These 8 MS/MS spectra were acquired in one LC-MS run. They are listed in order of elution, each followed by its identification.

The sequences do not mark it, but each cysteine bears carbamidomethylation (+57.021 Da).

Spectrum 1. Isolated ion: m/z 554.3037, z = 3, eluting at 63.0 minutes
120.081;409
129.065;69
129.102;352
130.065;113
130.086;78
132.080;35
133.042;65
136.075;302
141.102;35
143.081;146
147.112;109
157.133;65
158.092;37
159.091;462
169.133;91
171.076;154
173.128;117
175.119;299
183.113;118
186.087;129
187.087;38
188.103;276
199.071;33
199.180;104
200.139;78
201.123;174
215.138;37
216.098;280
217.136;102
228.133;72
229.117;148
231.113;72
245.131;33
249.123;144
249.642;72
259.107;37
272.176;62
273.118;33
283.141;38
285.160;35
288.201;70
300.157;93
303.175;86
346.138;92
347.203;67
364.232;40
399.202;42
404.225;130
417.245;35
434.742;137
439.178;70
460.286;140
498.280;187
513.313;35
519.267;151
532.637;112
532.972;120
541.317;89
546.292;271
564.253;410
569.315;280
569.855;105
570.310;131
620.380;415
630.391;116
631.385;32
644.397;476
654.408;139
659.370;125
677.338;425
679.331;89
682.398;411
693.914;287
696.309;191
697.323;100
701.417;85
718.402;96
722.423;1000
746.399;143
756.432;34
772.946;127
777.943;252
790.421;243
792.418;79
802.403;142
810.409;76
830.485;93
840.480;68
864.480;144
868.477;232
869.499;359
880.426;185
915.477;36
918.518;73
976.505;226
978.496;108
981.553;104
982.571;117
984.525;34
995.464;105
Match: IIHPPEDLSLEEIR
Reliability: highly likely, 90%
Modified residues: none; Error: +3.7 ppm; Bond coverage: 8 of 13; Precursor neutral mass: 1659.889 Da; Residues whose order the peaks leave open: I1-H3, P4-D7
Marked peaks: 175.119 (y1), 288.201 (y2), 417.245 (y3), 546.292 (y4), 659.370 (y5), 746.399 (y6), 364.232 (b3), 802.403 (b7), 915.477 (b8), 158.092 (y1-NH3), 984.525 (b9-H2O), 199.180 (a2)
Likely interfering peptide: RVNQAIWLLCTGAR (3+, m/z 553.30): 303.175 (y3), 404.225 (y4), 564.253 (y5), 569.315 (b5), 677.338 (y6), 682.398 (b6), 790.421 (y7), 868.477 (b7), 981.553 (b8)

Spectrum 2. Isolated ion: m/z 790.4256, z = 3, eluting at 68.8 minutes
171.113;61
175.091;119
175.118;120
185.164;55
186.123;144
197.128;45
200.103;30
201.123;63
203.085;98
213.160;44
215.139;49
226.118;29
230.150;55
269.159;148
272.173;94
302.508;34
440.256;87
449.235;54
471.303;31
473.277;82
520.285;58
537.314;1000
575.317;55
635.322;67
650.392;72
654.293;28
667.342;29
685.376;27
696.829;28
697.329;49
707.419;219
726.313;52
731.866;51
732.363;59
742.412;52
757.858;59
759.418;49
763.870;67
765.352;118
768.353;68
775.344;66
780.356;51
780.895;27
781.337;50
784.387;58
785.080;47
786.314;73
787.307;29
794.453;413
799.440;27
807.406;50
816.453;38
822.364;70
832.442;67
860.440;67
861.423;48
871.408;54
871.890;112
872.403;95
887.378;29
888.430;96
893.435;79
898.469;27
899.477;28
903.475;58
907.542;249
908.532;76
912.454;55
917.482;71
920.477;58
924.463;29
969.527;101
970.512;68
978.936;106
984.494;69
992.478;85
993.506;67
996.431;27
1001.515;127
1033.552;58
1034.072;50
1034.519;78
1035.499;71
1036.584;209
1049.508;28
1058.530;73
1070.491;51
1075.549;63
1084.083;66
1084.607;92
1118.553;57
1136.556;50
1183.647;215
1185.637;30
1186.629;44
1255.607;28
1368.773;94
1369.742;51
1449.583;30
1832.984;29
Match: AMTKDNNLLGKFELSGIPPAPR
Reliability: almost certain, 99%
Modified residues: none; Error: -1.0 ppm; Bond coverage: 16 of 21; Precursor neutral mass: 2368.255 Da; Residues whose order the peaks leave open: A1-M2, T3-K4, D5-N7, P19-A20
Marked peaks: 175.118 (y1), 272.173 (y2), 440.256 (y4), 537.314 (y5), 269.159 (y5^2+), 650.392 (y6), 707.419 (y7), 794.453 (y8), 907.542 (y9), 1036.584 (y10), 1183.647 (y11), 1368.773 (y13), 969.527 (y18^2+), 1084.083 (y20^2+), 203.085 (b2), 775.344 (b7), 888.430 (b8), 1001.515 (b9), 1058.530 (b10), 1186.629 (b11), 667.342 (b12^2+), 731.866 (b13^2+), 860.440 (b16^2+), 1832.984 (b17), 520.285 (y5-NH3), 871.408 (b8-NH3), 984.494 (b9-NH3), 175.091 (a2), 171.113 (internal LG), 186.123 (internal GK), 201.123 (internal LS), 230.150 (internal TK), 732.363 (b13^2+ isotope)

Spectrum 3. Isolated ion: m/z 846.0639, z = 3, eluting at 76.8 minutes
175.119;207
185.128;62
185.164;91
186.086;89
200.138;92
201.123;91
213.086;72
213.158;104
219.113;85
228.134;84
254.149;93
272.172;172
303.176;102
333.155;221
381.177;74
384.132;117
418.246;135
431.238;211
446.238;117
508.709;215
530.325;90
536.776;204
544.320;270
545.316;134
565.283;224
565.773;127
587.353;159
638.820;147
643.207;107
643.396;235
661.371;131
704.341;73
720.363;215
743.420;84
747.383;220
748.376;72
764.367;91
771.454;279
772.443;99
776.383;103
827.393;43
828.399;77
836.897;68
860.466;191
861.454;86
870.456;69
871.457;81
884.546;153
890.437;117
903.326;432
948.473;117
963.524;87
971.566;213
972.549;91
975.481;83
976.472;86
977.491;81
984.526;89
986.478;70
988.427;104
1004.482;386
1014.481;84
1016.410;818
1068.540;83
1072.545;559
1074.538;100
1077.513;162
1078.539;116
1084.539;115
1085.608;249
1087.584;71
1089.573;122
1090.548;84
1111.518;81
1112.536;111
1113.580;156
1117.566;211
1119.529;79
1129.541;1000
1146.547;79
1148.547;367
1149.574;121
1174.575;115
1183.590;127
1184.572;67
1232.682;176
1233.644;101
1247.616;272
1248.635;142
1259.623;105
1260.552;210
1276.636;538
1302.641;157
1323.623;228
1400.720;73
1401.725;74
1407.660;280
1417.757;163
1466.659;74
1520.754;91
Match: DMHGDSPYLIMFGPDICGPGTKK
Reliability: almost certain, 99%
Modified residues: only the fixed ones; Error: +4.0 ppm; Bond coverage: 13 of 22; Precursor neutral mass: 2535.170 Da; Residues whose order the peaks leave open: D1-H3, G4-S6, P7-Y8, P19-K23
Marked peaks: 530.325 (y5), 587.353 (y6), 747.383 (y7), 860.466 (y8), 975.481 (y9), 1072.545 (y10), 536.776 (y10^2+), 565.283 (y11^2+), 1276.636 (y12), 638.820 (y12^2+), 1407.660 (y13), 704.341 (y13^2+), 1520.754 (y14), 384.132 (b3), 643.207 (b6), 903.326 (b8), 1016.410 (b9), 508.709 (b9^2+), 1260.552 (b11), 1112.536 (y11-NH3), 1259.623 (y12-NH3), 890.437 (y16-NH3^2+)

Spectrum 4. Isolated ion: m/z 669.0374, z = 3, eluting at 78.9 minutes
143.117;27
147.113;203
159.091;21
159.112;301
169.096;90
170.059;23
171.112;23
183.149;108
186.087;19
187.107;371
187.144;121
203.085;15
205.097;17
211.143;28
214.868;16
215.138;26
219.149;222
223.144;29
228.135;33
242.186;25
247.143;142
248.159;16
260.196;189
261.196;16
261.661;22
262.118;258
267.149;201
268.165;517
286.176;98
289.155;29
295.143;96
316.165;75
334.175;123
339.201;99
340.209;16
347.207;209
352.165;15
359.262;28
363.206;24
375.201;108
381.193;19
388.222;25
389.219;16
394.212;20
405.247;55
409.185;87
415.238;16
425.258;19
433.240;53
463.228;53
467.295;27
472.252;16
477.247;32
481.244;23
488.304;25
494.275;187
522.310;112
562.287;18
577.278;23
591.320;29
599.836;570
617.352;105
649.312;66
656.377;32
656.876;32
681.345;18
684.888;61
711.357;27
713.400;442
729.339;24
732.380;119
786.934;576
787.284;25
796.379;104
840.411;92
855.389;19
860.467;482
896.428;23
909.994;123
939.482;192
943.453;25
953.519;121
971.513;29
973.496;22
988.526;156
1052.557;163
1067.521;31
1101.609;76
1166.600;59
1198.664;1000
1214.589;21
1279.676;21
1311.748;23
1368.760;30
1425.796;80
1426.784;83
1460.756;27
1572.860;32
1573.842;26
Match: VSVFFGGLPIQKDEEVLK
Reliability: almost certain, 99%
Modified residues: none; Error: -1.4 ppm; Bond coverage: 17 of 17; Precursor neutral mass: 2004.090 Da; Residues whose order the peaks leave open: none
Marked peaks: 147.113 (y1), 260.196 (y2), 359.262 (y3), 488.304 (y4), 617.352 (y5), 732.380 (y6), 860.467 (y7), 988.526 (y8), 1101.609 (y9), 1198.664 (y10), 599.836 (y10^2+), 1311.748 (y11), 656.377 (y11^2+), 1368.760 (y12), 684.888 (y12^2+), 1425.796 (y13), 713.400 (y13^2+), 1572.860 (y14), 786.934 (y14^2+), 909.994 (y16^2+), 953.519 (y17^2+), 187.107 (b2), 286.176 (b3), 433.240 (b4), 242.186 (y2-H2O), 971.513 (y8-NH3), 591.320 (y10-NH3^2+), 169.096 (b2-H2O), 268.165 (b3-H2O), 415.238 (b4-H2O), 159.112 (a2), 405.247 (a4), 143.117 (internal GL-CO), 171.112 (internal GL), 183.149 (internal LP-CO), 205.097 (internal FG), 211.143 (internal LP), 219.149 (internal VF-CO), 228.135 (internal GGL), 247.143 (internal VF), 262.118 (internal FGG), 267.149 (internal FF-CO), 295.143 (internal FF), 316.165 (internal SVF-H2O), 334.175 (internal SVF), 339.201 (internal PIQ), 352.165 (internal FFG), 375.201 (internal FGGL), 394.212 (internal VFF), 409.185 (internal FFGG), 467.295 (internal PIQK), 481.244 (internal SVFF), 656.876 (y11^2+ isotope)

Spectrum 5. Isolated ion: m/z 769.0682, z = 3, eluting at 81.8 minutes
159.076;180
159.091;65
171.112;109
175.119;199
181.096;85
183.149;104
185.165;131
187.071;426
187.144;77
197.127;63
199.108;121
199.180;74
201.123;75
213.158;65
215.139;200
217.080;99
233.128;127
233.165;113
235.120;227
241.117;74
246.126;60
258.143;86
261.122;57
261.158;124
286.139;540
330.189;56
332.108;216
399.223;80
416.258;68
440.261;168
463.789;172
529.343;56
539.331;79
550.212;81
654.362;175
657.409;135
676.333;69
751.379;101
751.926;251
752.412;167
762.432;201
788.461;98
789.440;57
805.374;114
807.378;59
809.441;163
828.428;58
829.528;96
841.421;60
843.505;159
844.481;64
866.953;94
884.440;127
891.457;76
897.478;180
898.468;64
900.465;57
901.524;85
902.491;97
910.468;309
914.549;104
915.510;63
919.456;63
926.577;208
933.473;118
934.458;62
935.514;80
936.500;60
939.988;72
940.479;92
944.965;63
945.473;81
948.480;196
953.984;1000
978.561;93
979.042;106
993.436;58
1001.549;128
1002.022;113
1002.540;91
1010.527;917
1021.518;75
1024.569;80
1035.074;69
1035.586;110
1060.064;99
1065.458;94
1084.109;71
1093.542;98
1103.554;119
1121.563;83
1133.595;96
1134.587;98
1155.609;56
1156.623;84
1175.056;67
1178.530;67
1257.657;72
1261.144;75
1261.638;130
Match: DAVLSSDDFGRDLASVQLLQR
Reliability: almost certain, 99%
Modified residues: none; Error: +5.1 ppm; Bond coverage: 13 of 20; Precursor neutral mass: 2304.183 Da; Residues whose order the peaks leave open: D1-A2, F9-L13, S15-V16, L19-Q20
Marked peaks: 175.119 (y1), 416.258 (y3), 529.343 (y4), 657.409 (y5), 843.505 (y7), 914.549 (y8), 751.926 (y13^2+), 809.441 (y14^2+), 866.953 (y15^2+), 910.468 (y16^2+), 953.984 (y17^2+), 1010.527 (y18^2+), 1060.064 (y19^2+), 187.071 (b2), 286.139 (b3), 399.223 (b4), 945.473 (b18^2+), 159.076 (a2), 258.143 (a3)

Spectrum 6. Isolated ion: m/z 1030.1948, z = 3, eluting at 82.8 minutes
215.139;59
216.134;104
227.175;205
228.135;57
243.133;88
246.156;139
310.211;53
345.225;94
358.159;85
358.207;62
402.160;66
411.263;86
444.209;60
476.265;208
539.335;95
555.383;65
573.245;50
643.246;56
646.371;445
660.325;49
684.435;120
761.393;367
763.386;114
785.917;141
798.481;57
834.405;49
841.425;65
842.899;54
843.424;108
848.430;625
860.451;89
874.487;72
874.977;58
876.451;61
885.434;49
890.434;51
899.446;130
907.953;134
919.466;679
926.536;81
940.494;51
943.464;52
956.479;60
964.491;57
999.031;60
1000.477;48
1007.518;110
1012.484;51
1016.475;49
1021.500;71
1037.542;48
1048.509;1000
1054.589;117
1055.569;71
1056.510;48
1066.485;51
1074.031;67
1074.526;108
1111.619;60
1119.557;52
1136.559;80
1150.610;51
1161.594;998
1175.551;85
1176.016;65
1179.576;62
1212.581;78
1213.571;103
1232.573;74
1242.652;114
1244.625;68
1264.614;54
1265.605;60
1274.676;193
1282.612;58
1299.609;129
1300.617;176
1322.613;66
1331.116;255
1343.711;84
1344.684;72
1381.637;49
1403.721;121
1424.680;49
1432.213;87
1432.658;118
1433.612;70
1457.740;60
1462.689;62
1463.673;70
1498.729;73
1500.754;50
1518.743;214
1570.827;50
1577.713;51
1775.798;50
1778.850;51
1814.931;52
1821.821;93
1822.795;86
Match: IISKIENQQGMTNLDEIIEASDGIMVAR
Reliability: almost certain, 99%
Modified residues: none; Error: +1.5 ppm; Bond coverage: 20 of 27; Precursor neutral mass: 3087.563 Da; Residues whose order the peaks leave open: S3-I5, N7-Q8, T12-N13, G23-I24, A27-R28
Marked peaks: 246.156 (y2), 345.225 (y3), 476.265 (y4), 646.371 (y6), 761.393 (y7), 848.430 (y8), 919.466 (y9), 1048.509 (y10), 1161.594 (y11), 1274.676 (y12), 1403.721 (y13), 1518.743 (y14), 227.175 (b2), 555.383 (b5), 684.435 (b6), 926.536 (b8), 1054.589 (b9), 1111.619 (b10), 1242.652 (b11), 1457.740 (b13), 1570.827 (b14), 785.917 (b14^2+), 843.424 (b15^2+), 907.953 (b16^2+), 964.491 (b17^2+), 899.446 (b16-NH3^2+), 215.139 (internal IE-CO), 216.134 (internal SK), 228.135 (internal NL), 243.133 (internal IE), 358.159 (internal LDE), 444.209 (internal TNLD)

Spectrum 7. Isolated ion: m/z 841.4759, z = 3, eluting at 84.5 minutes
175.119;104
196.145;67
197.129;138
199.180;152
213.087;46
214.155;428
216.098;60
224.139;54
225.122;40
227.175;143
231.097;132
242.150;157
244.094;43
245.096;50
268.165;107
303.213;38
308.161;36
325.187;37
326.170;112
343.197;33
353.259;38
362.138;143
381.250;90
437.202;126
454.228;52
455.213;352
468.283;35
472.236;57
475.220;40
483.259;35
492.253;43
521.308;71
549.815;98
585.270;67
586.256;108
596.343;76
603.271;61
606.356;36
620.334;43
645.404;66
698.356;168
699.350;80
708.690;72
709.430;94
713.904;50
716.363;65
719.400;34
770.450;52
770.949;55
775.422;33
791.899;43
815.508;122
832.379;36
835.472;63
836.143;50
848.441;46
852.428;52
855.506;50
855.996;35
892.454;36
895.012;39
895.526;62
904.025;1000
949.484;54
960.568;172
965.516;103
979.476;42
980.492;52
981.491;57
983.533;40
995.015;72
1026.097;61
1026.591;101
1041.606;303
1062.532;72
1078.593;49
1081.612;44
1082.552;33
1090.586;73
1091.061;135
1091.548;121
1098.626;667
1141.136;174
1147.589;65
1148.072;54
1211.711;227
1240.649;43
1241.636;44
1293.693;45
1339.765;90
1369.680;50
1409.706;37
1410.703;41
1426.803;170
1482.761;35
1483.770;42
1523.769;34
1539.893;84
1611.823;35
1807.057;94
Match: QITEMLPGILSQLGPEGLTQLKR
Reliability: almost certain, 99%
Modified residues: none; Error: +4.8 ppm; Bond coverage: 16 of 22; Precursor neutral mass: 2521.406 Da; Residues whose order the peaks leave open: Q1-I2, G8-I9, P15-E16, G17-L18, T19-L21
Marked peaks: 175.119 (y1), 303.213 (y2), 645.404 (y5), 815.508 (y7), 1041.606 (y9), 521.308 (y9^2+), 1098.626 (y10), 549.815 (y10^2+), 1211.711 (y11), 606.356 (y11^2+), 1339.765 (y12), 1426.803 (y13), 713.904 (y13^2+), 1539.893 (y14), 770.450 (y14^2+), 855.506 (y16^2+), 1807.057 (y17), 904.025 (y17^2+), 960.568 (y18^2+), 1026.097 (y19^2+), 1141.136 (y21^2+), 242.150 (b2), 343.197 (b3), 472.236 (b4), 603.271 (b5), 716.363 (b6), 983.533 (b9), 1081.612 (y10-NH3), 895.012 (y17-H2O^2+), 224.139 (b2-H2O), 225.122 (b2-NH3), 325.187 (b3-H2O), 326.170 (b3-NH3), 454.228 (b4-H2O), 455.213 (b4-NH3), 585.270 (b5-H2O), 586.256 (b5-NH3), 698.356 (b6-H2O), 699.350 (b6-NH3), 852.428 (b8-H2O), 965.516 (b9-H2O), 1078.593 (b10-H2O), 1293.693 (b12-H2O), 214.155 (a2), 835.472 (precursor-H2O^3+), 199.180 (internal IL-CO), 213.087 (internal TE-H2O), 216.098 (internal SQ), 227.175 (internal IL), 231.097 (internal TE), 268.165 (internal LPG), 362.138 (internal TEM), 381.250 (internal LPGI), 468.283 (internal PGILS), 475.220 (internal ITEM), 596.343 (internal PGILSQ), 770.949 (y14^2+ isotope), 1026.591 (y19^2+ isotope)

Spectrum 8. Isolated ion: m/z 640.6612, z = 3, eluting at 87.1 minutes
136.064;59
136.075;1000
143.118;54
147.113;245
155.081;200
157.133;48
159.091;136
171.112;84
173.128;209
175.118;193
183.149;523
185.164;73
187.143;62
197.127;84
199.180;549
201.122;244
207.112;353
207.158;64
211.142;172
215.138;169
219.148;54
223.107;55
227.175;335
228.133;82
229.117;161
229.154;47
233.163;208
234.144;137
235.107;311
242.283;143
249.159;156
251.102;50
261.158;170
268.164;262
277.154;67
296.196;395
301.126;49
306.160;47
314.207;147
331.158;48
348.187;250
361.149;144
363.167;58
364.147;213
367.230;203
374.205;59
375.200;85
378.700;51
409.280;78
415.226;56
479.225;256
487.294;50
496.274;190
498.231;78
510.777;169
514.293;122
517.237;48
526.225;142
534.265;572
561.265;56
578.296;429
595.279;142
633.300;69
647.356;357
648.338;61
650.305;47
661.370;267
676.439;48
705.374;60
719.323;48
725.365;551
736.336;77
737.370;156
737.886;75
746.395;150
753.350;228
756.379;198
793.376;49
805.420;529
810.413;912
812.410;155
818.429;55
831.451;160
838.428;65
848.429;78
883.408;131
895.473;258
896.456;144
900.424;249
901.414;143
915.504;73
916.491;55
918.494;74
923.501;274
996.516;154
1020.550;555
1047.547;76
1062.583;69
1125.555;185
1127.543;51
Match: YSQFINFPIYLWNSK
Reliability: almost certain, 99%
Modified residues: none; Error: +0.0 ppm; Bond coverage: 11 of 14; Precursor neutral mass: 1918.962 Da; Residues whose order the peaks leave open: Y1-S2, Q3-F4, I5-N6
Marked peaks: 147.113 (y1), 234.144 (y2), 348.187 (y3), 534.265 (y4), 647.356 (y5), 810.413 (y6), 923.501 (y7), 1020.550 (y8), 510.777 (y8^2+), 251.102 (b2), 526.225 (b4), 753.350 (b6), 900.424 (b7), 331.158 (y3-NH3), 517.237 (y4-NH3), 793.376 (y6-NH3), 361.149 (b3-H2O), 736.336 (b6-NH3), 223.107 (a2), 498.231 (a4), 725.365 (a6), 363.167 (internal SQF), 374.205 (internal PIY), 375.200 (internal FIN), 487.294 (internal PIYL), 136.075 (imm. Y), 159.091 (imm. W)

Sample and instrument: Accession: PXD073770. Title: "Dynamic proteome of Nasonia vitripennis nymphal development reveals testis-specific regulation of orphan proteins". The sample is from Nasonia vitripennis. Digestion of the proteins employed trypsin. The data come from Q Exactive HF.